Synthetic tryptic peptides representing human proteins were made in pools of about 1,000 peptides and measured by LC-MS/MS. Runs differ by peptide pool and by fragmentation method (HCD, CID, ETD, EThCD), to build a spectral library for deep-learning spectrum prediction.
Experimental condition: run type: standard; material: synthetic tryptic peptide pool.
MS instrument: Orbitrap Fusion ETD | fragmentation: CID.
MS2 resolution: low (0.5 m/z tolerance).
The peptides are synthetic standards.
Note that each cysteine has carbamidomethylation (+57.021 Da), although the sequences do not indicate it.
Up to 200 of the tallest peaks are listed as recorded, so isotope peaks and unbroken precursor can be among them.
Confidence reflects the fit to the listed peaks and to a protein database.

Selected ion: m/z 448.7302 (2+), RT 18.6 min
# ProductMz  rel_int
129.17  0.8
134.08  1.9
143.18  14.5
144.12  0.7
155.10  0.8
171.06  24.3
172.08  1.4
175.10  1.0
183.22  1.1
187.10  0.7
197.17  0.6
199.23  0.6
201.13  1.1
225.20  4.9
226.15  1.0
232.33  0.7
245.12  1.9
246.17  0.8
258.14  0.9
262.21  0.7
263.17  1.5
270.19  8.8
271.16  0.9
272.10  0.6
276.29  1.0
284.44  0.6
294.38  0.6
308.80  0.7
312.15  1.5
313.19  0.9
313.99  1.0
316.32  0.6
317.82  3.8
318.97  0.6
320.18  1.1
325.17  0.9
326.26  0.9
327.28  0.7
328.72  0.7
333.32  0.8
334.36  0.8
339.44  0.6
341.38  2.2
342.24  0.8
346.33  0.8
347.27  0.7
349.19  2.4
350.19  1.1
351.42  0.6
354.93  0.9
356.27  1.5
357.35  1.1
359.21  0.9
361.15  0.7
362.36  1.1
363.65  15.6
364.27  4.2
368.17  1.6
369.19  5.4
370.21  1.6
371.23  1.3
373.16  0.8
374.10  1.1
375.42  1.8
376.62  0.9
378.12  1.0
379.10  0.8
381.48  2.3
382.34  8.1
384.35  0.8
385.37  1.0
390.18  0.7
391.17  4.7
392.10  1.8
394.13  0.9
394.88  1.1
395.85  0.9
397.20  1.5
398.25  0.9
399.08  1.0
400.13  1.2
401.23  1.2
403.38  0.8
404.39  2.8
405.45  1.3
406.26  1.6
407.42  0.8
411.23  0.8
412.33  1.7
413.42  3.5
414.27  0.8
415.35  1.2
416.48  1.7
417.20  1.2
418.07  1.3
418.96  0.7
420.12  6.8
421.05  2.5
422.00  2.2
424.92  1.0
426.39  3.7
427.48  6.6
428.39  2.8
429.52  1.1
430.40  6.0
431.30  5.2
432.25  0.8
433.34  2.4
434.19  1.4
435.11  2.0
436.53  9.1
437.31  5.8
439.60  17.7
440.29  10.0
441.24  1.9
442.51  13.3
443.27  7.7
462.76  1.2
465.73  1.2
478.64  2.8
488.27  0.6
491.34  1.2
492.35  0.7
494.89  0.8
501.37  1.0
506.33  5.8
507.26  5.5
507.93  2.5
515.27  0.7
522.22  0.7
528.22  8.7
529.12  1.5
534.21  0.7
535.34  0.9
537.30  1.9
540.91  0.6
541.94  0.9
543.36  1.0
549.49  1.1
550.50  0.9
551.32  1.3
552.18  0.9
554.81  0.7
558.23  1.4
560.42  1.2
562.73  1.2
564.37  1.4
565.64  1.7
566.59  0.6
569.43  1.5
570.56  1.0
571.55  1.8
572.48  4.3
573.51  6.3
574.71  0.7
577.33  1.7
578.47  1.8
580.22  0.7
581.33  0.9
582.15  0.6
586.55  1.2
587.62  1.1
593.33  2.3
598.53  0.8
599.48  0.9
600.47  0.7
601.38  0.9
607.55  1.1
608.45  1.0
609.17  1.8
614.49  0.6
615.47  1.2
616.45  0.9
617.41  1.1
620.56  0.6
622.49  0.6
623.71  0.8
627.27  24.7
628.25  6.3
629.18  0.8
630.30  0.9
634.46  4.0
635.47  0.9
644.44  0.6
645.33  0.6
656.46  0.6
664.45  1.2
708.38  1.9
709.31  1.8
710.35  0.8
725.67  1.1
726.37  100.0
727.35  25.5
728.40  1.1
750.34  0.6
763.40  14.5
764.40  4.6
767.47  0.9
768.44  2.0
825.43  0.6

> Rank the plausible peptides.
AVVVHAGED (confidence 99%)

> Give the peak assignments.
143.18 a2+
171.06 b2+
270.19 b3+
363.65 y7++
369.19 b4+
370.21 b4+ isotope
382.34 b8++
391.17 y4+
439.60 parent-H2O++
506.33 b5+
528.22 y5+
529.12 y5+ isotope
627.27 y6+
628.25 y6+ isotope
634.46 b7+
635.47 b7+ isotope
726.37 y7+
727.35 y7+ isotope
763.40 b8+
764.40 b8+ isotope

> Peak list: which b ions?
b2, b3, b4, b5, b7 and b8.

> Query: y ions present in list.
y4, y5, y6 and y7.

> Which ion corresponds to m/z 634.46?
Ion b7+ is the peak at m/z 634.46: the first 7 residues (AVVVHAG), charge 1+.